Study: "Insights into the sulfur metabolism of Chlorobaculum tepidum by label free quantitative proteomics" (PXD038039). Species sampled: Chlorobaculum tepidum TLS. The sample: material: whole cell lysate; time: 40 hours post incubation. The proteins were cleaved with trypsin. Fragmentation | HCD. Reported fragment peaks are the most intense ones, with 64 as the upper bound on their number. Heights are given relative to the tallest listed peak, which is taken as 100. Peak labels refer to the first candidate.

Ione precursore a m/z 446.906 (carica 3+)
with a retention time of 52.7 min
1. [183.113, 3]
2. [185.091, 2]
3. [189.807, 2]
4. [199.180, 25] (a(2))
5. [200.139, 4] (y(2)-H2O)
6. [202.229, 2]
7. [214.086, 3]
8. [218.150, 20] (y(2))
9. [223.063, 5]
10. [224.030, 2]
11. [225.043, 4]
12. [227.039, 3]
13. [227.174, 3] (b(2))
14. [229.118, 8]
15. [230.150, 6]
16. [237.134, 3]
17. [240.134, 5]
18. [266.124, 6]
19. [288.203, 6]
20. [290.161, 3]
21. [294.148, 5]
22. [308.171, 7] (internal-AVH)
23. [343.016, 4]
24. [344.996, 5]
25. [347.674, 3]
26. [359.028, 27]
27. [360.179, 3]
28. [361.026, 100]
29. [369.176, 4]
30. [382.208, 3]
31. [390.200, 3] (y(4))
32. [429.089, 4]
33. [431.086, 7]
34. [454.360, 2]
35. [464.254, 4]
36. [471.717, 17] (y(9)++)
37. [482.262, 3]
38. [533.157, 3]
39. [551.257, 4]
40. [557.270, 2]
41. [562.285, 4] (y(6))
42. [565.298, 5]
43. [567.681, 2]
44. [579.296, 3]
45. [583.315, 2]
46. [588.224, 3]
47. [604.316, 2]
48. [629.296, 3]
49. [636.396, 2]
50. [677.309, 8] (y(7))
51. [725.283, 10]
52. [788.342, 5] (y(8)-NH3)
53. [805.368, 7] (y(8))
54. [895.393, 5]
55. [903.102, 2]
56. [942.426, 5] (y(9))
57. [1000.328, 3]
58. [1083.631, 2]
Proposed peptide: LIAVHQDATGDAK [99%]
Share of listed intensity explained: 27%; Bond coverage: 7 of 12; Protein match: Ketol-acid reductoisomerase (NADP(+)) (ilvC, Q8KER7); Protein's organism: Chlorobaculum tepidum; Observed mass: 1337.696 Da; Termini: one end was not made by the enzyme